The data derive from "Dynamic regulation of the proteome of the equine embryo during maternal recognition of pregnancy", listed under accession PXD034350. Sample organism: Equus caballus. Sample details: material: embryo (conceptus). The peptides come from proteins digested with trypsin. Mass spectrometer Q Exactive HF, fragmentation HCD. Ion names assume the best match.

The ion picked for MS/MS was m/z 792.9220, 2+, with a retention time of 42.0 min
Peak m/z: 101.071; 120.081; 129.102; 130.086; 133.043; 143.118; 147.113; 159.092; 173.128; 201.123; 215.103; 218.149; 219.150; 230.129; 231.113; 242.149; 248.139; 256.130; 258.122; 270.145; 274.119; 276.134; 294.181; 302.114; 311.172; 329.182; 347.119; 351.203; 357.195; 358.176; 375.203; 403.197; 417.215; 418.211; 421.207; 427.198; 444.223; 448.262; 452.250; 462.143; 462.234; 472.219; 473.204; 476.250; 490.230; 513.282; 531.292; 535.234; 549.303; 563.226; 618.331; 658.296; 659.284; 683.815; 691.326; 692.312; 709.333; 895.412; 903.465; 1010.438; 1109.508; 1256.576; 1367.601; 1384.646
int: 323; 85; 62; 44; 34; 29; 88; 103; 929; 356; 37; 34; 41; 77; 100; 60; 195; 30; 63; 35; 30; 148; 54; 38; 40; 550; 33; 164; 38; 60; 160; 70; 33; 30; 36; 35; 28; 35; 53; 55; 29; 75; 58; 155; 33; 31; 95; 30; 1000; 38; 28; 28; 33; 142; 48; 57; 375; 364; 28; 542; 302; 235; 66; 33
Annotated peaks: 159.092 -> imm(W) | 143.118 -> a1
Top hit: (+57.02)-LPAAESLAVDWVTR [15%] or LPAAESLAVD(+57.02)WVTR [10%]
Localization is not certain.
Precursor neutral mass: 1583.829 Da